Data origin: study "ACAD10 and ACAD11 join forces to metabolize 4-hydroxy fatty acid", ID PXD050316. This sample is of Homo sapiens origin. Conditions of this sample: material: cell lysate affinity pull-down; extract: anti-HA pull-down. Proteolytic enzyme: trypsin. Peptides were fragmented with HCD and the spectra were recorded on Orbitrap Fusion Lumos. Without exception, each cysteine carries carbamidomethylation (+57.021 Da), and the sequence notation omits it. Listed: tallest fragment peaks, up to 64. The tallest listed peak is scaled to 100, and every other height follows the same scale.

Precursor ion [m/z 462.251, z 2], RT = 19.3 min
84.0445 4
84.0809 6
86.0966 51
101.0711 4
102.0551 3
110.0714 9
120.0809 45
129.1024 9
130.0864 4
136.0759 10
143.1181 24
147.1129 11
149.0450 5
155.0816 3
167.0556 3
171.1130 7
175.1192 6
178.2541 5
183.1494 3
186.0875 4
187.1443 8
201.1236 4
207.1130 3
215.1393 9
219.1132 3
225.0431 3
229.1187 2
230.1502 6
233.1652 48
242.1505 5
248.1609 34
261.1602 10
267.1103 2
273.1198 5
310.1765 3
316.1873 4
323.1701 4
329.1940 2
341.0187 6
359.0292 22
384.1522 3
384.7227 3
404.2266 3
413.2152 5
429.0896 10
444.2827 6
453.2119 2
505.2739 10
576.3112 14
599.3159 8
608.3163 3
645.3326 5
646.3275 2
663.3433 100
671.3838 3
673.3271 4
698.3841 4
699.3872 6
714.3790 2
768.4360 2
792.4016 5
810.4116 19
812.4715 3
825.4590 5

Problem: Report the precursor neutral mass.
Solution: 922.487 Da, which is the difference m/z − 1.00728 multiplied by 2.

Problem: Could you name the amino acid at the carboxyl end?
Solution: It is arginine (R).

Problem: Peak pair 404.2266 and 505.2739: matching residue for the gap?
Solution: Between the peaks lies a gap of 101.0473, matching threonine (T), for which the residue mass is 101.0477.

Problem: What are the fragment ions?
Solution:
175.1192,y1
404.2266,y3
505.2739,y4
576.3112,y5
663.3433,y6
810.4116,y7
261.1602,b2
645.3326,y6-H2O
323.1701,y6-H2O 2+
792.4016,y7-H2O
233.1652,a2
84.0445,imm(Q-NH3)
86.0966,imm(L/I)
101.0711,imm(Q)
120.0809,imm(F)

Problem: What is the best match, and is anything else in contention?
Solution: LFSATQTR (confidence 99%)